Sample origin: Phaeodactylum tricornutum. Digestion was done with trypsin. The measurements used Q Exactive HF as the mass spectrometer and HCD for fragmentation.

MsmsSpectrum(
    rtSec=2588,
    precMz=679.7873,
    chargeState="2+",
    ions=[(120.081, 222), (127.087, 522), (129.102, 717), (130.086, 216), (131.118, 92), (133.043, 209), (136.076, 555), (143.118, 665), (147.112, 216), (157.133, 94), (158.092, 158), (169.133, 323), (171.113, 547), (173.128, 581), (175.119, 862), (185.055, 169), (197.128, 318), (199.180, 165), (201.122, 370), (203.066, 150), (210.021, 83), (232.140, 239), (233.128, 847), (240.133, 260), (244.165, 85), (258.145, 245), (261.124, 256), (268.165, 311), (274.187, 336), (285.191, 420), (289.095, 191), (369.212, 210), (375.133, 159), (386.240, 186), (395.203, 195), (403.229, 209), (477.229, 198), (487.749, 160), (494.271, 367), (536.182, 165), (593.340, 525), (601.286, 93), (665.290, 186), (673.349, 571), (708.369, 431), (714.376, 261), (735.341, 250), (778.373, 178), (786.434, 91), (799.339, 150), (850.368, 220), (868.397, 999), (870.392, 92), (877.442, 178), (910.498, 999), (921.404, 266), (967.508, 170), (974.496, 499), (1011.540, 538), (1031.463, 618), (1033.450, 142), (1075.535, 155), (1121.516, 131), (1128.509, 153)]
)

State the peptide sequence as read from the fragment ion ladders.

The 2+ precursor at m/z 679.7873 corresponds to a neutral mass of 1357.560 Da.

y ions in order from the C-terminus, measured from water plus a proton (19.018):
y1 175.119: +156.101 = R
y2 232.140: +57.021 = G
y3 395.203: +163.063 = Y
y4 494.271: +99.068 = V
y5 593.340: +99.069 = V
y6 708.369: +115.029 = D
y7 868.397: +160.028 = C(+57.02)
y8 1031.463: +163.066 = Y
y9 1128.509: +97.046 = P
What is left from the last y ion to MH+: 230.06 = tentatively D + D

The steps fix [230.06]PYC[Carbamidomethyl]DVVYGR, where a mass stands for residues that they leave open.

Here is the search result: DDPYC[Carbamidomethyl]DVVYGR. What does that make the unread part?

DD weighs 230.054, for the gap of 230.06.
Whole peptide: calculated 1357.561 Da, measured 1357.560.

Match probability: 99%
Fragment assignments: 133.043 imm C(cam), 136.076 imm Y, 158.092 y1-NH3+, 175.119 y1+, 203.066 a2+, 232.140 y2+, 375.133 int(C[Carbamidomethyl]DV), 395.203 y3+, 494.271 y4+, 536.182 int(DPYC[Carbamidomethyl]), 593.340 y5+, 708.369 y6+, 868.397 y7+, 1031.463 y8+, 1128.509 y9+